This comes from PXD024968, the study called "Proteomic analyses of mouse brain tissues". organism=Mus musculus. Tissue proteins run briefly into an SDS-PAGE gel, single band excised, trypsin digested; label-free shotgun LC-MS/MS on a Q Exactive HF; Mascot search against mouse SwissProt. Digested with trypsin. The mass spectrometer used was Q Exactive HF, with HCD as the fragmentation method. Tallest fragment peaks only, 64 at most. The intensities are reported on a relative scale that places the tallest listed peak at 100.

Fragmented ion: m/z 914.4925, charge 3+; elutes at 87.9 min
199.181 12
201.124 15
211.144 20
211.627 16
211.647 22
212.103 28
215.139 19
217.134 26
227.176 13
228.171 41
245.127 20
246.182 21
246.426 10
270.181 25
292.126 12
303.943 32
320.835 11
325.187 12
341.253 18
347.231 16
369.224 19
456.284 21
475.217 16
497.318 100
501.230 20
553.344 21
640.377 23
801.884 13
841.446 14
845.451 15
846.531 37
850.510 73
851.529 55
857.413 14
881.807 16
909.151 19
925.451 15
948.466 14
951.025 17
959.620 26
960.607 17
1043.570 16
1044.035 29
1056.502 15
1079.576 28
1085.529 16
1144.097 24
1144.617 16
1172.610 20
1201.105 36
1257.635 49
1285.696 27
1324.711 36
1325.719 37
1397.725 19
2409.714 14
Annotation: nothing assigned
Peptide matches: not identified
Observed mass: 2740.456 Da